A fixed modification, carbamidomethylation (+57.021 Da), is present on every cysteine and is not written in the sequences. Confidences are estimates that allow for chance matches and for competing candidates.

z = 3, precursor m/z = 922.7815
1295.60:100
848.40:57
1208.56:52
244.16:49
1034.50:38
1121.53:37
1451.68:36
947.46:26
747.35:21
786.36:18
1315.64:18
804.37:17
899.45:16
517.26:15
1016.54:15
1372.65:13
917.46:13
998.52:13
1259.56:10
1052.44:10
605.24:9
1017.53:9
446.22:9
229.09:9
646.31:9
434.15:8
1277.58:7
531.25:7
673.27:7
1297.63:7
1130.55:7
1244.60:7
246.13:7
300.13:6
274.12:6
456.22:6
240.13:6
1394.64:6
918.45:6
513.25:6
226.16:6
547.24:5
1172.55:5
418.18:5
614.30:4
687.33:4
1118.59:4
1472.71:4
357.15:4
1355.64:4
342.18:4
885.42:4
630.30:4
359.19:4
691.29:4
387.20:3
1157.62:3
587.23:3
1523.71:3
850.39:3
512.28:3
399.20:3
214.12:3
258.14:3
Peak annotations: 244.16 y2; 359.19 y3; 446.22 y4; 517.26 y5; 646.31 y6; 747.35 y7; 848.40 y8; 947.46 y9; 1034.50 y10; 1121.53 y11; 1208.56 y12; 1295.60 y13; 1394.64 y14; 1451.68 y15; 258.14 b2; 418.18 b3; 531.25 b4; 691.29 b5; 804.37 b6; 917.46 b7; 1016.54 b8; 1130.55 b9; 1244.60 b10; 1315.64 b11; 1372.65 b12; 226.16 y2-18; 1277.58 y13-18; 240.13 b2-18; 513.25 b4-18; 673.27 b5-18; 786.36 b6-18; 899.45 b7-18; 998.52 b8-18; 614.30 b10-17(2+); 1297.63 b11-18; 1355.64 b12-17; 214.12 VN internal; 229.09 NN internal; 246.13 CL-28 internal; 274.12 CL internal; 300.13 NNA internal; 342.18 NAGV internal; 357.15 NNAG internal; 387.20 LCI internal; 399.20 VNNA internal; 434.15 CLC internal; 547.24 CLCI internal
Match: EKCLCILVNNAGVSSSSVTTEASDPK, almost certain, 99%
PTMs: only the fixed ones; Chemical formula: C113H192N32O44S2; Precursor error: +0.5 ppm; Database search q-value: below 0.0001; From protein: Uncharacterized protein (SMACR_06851, A0A8S8ZPC3); Location: 164-189; Protein's organism: Sordaria macrospora; Precursor neutral mass: 2765.323 Da; Residues the ladder does not order: E1-K2, P25-K26

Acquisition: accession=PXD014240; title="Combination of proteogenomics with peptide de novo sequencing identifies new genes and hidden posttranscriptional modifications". The sample is from Sordaria macrospora. Sample conditions: strain: R19027 (wild type); genotype: wild type; genome: PRJNA391581; material: mycelium; time: 7 days; medium: BMM liquid medium; method: trypsin digestion, pH 8. Digestion was done with trypsin.